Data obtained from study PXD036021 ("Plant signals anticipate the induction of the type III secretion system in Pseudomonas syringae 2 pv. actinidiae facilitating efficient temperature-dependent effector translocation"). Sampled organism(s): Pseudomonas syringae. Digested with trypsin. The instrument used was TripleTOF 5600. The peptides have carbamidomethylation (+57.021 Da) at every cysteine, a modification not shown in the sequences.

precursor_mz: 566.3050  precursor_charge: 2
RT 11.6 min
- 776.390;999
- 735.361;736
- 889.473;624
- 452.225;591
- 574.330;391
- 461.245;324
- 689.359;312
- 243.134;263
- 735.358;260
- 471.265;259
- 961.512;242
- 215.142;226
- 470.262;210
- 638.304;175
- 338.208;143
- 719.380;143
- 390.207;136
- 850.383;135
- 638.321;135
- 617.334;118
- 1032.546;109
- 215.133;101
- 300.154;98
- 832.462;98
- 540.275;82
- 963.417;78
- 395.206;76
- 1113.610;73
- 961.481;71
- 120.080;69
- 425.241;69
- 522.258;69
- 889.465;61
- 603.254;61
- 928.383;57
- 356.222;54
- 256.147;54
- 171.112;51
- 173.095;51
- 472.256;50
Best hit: ELLSDLATNR
Conf.: very strong, 99%
Runners-up: none
Elemental formula: C47H82N14O18
Theoretical neutral mass: 1130.5932 Da
Bond coverage: 6 of 9
Precursor neutral mass: 1130.595 Da
Stretches of unproven order: E1-L2, T8-R10
Labelled peaks: a2+ = 215.142 | b2+ = 243.134 | internal DLA = 300.154 | b3-H2O+ = 338.208 | b3+ = 356.222 | y3+ = 390.207 | b4-H2O+ = 425.241 | y4+ = 461.245 | y5+ = 574.330 | y6+ = 689.359 | y7+ = 776.390 | y8+ = 889.473